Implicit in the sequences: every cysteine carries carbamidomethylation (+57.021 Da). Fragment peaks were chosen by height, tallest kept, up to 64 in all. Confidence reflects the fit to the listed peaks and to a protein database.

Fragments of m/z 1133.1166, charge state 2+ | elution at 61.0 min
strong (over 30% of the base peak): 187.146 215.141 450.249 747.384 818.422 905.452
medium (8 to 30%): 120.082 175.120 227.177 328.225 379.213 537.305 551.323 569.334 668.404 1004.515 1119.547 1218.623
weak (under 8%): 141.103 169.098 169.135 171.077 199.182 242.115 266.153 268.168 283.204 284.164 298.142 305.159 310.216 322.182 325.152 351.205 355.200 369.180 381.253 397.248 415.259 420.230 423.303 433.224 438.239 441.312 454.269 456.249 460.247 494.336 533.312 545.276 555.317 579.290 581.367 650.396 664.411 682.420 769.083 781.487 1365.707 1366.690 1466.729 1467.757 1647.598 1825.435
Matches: {"TILISTAVTFVDVSAPAEAGFR": 0.99}
Modified residues: none | Calculated monoisotopic mass: 2264.2052 Da | Precursor error: +5.9 ppm | Bond coverage: 16 of 21 | From protein: Tectonic-1 (TCTN1, Q2MV58) | Position in protein: 548-569 | Species: Homo sapiens | Order not shown by the fragments: T1-I2, S5-V8, P16-A17
Ion assignments: 175.12 is y1, 322.18 is y2, 379.21 is y3, 450.25 is y4, 579.29 is y5, 747.38 is y7, 818.42 is y8, 905.45 is y9, 1004.52 is y10, 1119.55 is y11, 1218.62 is y12, 1365.71 is y13, 1466.73 is y14, 215.14 is b2, 328.23 is b3, 441.31 is b4, 305.16 is y2-NH3, 433.22 is y4-NH3, 310.22 is b3-H2O, 423.30 is b4-H2O, 682.42 is b7-H2O, 781.49 is b8-H2O, 187.15 is a2, 141.10 is internal AP-CO, 169.10 is internal AP, 199.18 is internal IL-CO, 227.18 is internal IL, 298.14 is internal PAE, 355.20 is internal VSAP, 369.18 is internal APAE, 415.26 is internal LIST, 120.08 is F immonium

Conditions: Organism of origin: Homo sapiens. Enzymatic digestion was performed using trypsin. Fragmentation used: HCD.